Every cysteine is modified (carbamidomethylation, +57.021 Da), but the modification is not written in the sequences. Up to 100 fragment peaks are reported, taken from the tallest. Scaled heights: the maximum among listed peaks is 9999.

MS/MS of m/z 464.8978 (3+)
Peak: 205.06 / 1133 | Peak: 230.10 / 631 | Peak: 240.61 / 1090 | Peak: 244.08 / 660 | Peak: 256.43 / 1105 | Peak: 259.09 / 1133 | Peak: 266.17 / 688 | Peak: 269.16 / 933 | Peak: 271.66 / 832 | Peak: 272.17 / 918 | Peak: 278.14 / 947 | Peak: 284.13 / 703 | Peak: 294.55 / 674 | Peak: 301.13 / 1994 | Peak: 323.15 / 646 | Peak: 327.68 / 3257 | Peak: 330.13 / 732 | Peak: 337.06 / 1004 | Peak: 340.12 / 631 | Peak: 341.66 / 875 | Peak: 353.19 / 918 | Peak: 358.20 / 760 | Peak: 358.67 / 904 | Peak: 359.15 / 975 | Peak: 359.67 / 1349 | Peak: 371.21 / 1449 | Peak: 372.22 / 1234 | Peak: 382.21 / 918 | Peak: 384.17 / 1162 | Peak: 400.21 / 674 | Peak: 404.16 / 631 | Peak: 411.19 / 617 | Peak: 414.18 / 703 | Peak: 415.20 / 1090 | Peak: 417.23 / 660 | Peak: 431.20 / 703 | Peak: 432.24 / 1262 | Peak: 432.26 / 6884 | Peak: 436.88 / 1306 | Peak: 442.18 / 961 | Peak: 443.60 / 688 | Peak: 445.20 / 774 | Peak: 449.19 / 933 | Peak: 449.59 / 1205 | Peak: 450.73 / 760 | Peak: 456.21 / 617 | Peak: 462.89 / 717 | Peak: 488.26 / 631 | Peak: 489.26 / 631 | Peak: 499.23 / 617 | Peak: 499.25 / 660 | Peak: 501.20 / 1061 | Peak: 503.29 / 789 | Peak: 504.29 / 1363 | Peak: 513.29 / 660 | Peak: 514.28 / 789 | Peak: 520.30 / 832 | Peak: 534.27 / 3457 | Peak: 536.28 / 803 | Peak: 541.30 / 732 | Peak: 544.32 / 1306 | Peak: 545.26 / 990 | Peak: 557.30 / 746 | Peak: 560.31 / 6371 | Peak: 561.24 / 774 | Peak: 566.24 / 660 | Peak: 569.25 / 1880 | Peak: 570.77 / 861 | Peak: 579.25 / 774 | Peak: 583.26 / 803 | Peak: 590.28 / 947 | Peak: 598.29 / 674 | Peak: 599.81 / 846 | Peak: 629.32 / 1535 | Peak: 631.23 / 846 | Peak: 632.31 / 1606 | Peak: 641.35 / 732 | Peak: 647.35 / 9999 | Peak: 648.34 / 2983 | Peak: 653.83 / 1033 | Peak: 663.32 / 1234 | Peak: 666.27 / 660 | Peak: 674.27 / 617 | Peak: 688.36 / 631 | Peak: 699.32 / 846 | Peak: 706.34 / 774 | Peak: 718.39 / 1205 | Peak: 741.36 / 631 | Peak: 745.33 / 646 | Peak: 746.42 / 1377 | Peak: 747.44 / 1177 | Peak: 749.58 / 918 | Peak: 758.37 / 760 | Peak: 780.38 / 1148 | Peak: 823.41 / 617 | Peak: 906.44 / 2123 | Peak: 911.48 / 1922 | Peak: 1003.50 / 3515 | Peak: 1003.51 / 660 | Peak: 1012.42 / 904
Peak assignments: 432.26 y4+, 503.29 y5+, 560.31 y6+, 647.35 y7+, 746.42 y8+, 906.44 y9+, 1003.50 y10+, 205.06 b2+, 358.20 y3-NH3+, 271.66 y6-H2O++, 557.30 y11-H2O++, 404.16 CVSG internal
Best match: GM(ox)GKPCVSGAGSLR, very high
Elemental formula: C55H97N19O19S2
Calculated monoisotopic mass: 1391.6650 Da
Intensity explained: 29%
Backbone bonds with an ion: 8 of 13
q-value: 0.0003
From protein: Pyruvate, phosphate dikinase (ppdK, Q57EM2)
Location: 475-488
Measured neutral mass: 1391.672 Da
Order not shown by the fragments: G1-M2, G3-K4, G11-R14

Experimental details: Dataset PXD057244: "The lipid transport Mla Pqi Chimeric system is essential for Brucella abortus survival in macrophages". Sample from Brucella abortus. The sample: material: cell lysate; extract: Strep-tag affinity pull-down of MpcA (MagStrep XT beads). The protease used was trypsin. The instrument was timsTOF Pro.